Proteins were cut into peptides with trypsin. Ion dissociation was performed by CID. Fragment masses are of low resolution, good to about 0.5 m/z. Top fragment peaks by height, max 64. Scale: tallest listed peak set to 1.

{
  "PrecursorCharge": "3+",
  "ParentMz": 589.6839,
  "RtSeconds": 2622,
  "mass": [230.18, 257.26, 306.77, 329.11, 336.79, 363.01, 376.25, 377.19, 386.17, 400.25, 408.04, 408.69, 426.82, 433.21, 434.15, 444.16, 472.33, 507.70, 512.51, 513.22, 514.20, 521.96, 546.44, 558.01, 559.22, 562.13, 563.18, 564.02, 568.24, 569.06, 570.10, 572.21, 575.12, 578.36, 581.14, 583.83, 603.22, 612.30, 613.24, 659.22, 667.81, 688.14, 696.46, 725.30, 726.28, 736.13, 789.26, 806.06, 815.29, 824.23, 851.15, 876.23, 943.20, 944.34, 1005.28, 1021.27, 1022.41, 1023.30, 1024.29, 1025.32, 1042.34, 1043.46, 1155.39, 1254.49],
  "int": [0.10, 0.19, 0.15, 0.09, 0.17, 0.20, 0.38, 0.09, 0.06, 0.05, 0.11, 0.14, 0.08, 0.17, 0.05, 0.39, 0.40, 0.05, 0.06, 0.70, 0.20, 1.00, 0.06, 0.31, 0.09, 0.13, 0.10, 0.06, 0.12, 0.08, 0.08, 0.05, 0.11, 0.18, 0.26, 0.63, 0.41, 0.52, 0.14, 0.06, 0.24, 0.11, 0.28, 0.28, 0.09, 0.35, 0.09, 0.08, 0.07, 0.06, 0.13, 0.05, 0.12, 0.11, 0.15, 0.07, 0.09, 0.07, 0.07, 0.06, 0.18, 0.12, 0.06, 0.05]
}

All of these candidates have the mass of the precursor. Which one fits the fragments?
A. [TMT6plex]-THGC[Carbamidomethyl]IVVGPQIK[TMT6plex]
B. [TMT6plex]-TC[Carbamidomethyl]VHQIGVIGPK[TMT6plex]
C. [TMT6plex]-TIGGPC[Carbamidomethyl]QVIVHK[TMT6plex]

It is C, [TMT6plex]-TIGGPC[Carbamidomethyl]QVIVHK[TMT6plex]. The matched b and y ions number 3 for A, 6 for B and 16 for C.

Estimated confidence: 99%
Identified fragments:
257.26,y2²⁺
306.77,y3²⁺
376.25,y1
377.19,y1 iso1
408.69,b6²⁺
444.16,b2
472.33,b7²⁺
513.22,y2
514.20,y2 iso1
521.96,b8²⁺
558.01,b4
578.36,b9²⁺
583.83,precursor-H2O³⁺
612.30,y3
613.24,y3 iso1
696.46,b11²⁺
725.30,y4
726.28,y4 iso1
815.29,b6
943.20,b7
1042.34,b8
1043.46,b8 iso1
1155.39,b9
1254.49,b10